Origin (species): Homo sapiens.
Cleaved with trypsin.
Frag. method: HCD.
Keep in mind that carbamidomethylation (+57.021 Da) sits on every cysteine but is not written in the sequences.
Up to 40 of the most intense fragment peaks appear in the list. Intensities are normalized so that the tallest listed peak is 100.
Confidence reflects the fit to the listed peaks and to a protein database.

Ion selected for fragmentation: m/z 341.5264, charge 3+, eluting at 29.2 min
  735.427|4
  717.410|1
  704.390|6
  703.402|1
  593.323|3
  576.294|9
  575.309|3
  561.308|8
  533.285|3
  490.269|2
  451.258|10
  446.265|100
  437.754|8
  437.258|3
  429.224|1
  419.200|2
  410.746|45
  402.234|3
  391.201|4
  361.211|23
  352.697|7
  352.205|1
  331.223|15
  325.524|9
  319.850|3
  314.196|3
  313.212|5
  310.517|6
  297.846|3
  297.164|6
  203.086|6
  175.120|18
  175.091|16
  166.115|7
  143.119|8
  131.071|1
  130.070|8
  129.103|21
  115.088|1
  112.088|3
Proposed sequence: MAVKFDRR
Certainty: near certain
Formula: C44H75N15O11S | Theoretical neutral mass: 1021.5491 Da | Matched intensity: 78% | Backbone bonds with an ion: 6 of 7 | Protein's organism: Homo sapiens
Peaks accounted for: 112.09 imm. R-NH3, 166.12 y2²⁺, 175.09 a2, 175.12 y1, 203.09 b2, 297.16 y4²⁺, 297.85 y7³⁺, 313.21 y2-H2O, 314.20 y2-NH3, 331.22 y2, 352.21 y5-H2O²⁺, 352.70 y5-NH3²⁺, 361.21 y5²⁺, 391.20 int(KFD), 402.23 y6-NH3²⁺, 410.75 y6²⁺, 429.22 y3-NH3, 437.26 y7-H2O²⁺, 437.75 y7-NH3²⁺, 446.27 y7²⁺, 490.27 int(VKFD), 575.31 y4-H2O, 576.29 y4-NH3, 593.32 y4, 703.40 y5-H2O, 704.39 y5-NH3